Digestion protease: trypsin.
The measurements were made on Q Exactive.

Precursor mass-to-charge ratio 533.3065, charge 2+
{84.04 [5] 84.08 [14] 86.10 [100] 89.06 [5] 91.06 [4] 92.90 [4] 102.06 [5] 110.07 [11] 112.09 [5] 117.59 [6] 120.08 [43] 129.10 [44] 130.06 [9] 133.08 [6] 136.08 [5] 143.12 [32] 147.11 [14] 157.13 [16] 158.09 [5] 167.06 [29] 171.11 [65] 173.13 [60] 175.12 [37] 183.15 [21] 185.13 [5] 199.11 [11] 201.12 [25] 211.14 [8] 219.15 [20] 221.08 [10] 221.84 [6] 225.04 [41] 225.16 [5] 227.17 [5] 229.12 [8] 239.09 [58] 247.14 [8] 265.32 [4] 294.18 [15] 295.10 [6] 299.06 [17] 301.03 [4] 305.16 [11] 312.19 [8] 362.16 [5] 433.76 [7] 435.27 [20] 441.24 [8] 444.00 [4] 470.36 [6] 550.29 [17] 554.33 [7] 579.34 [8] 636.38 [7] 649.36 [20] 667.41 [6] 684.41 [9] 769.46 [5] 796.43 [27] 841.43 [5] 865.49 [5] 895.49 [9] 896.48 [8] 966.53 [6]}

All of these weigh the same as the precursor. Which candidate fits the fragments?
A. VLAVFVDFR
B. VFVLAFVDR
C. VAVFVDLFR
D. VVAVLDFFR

Pick C, VAVFVDLFR.

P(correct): 0.99
Fragment ions:
Imm-L/I 86.10
b2 171.11
Imm-F 120.08
y1 175.12
a2 143.12
y6 796.43
y5 649.36
y3 435.27
y4 550.29
y2-17 305.16
y7 895.49
y8 966.53
Imm-R-17 112.09
y1-17 158.09